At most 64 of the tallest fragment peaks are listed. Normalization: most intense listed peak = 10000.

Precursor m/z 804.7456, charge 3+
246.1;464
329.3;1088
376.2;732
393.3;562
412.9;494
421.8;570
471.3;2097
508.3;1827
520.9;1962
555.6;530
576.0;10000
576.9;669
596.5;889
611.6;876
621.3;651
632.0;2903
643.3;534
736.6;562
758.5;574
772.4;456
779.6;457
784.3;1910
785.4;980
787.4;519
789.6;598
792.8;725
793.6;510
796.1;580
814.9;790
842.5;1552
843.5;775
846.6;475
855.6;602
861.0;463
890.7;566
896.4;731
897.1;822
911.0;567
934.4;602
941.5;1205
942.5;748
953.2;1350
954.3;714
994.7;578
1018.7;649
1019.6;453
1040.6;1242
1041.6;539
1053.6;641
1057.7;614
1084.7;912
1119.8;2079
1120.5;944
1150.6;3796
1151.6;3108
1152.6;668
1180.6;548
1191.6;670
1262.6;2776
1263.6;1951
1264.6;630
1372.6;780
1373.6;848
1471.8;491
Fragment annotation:
246.1	y2 +AR
393.3	y3 +F
508.3	y4 +D
621.3	y5 +I
784.3	y6 +Y
1053.6	y9 +PTA
1150.6	y10 +P
576.0	y10(2+)
611.6	y11(2+) +A
1372.6	y12 +C[Trioxidation]
1471.8	y13 +V
736.6	y13(2+)
329.3	b1 +[TMT6plex]-V
842.5	b6
941.5	b7 +V
471.3	b7(2+)
1040.6	b8 +V
520.9	b8(2+)
1191.6	b9 +C[Trioxidation]
596.5	b9(2+)
1262.6	b10 +A
632.0	b10(2+)
779.6	b13(2+) +PPT
814.9	b14(2+) +A
896.4	b15(2+) +Y
953.2	b16(2+) +I
1119.8	b19(2+) +DFA
376.2	y3-17
785.4	y6 iso1
843.5	b6 iso1
942.5	b7 iso1
1041.6	b8 iso1
1151.6	y10 iso1
1263.6	b10 iso1
Ranking:
- [TMT6plex]-VPADTEVVC[Trioxidation]APPTAYIDFAR, 90%
Theoretical neutral mass: 2411.1882 Da
Intensity explained: 74%
Source protein: Triosephosphate isomerase (TPI1, P60174)
Residues: 34-53
Observed mass: 2411.215 Da
Stretches of unproven order: P2-E6, P12-T13

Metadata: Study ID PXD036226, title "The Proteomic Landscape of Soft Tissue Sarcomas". Material from Homo sapiens was analysed. Experimental condition: material: formalin-fixed paraffin-embedded tumour tissue; clinical group: soft tissue sarcoma; mixed: 10 sarcoma patient samples plus pooled reference; fraction: high-pH fraction 04. Digest: trypsin. Fragmentation was carried out by CID, with Orbitrap Fusion Lumos as the instrument. Fragments were measured at unit resolution, so match them within 0.5 m/z.